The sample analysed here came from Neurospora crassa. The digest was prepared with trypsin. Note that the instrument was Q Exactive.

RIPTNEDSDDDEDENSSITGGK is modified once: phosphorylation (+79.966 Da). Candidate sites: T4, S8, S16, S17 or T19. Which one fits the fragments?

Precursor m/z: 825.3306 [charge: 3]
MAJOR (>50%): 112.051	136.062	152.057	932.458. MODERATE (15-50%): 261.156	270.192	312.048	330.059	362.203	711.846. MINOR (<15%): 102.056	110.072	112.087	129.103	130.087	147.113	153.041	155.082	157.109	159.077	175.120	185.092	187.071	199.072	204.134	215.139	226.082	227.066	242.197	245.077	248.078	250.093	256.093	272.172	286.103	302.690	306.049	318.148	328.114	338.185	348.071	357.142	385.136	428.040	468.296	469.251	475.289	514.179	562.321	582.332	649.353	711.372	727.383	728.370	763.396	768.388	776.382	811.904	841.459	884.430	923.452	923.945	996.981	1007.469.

What is seen for b4 at 468.296, b5 at 582.332 and b6 at 711.372 fits S8 and does not fit T4. It is S8, and not S16, that fits y7 at 649.353, y8 at 763.396 and y10 at 1007.469. It is S8, and not S17, that fits y7 at 649.353, y8 at 763.396 and y10 at 1007.469. Modified at S8: RIPTNEDS[+79.9663]DDDEDENSSITGGK.

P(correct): 0.99
Labelled peaks: 270.192: b2, 362.203: y4, 261.156: y3, 242.197: a2, 129.103: y1-18, 175.120: b3-18^2+, 147.113: y1, 763.396: y8, 649.353: y7, 102.056: E immonium, 582.332: b5, 1007.469: y10, 475.289: y5, 204.134: y2, 112.087: R-17 immonium, 562.321: y6, 711.372: b6, 130.087: y1-17, 468.296: b4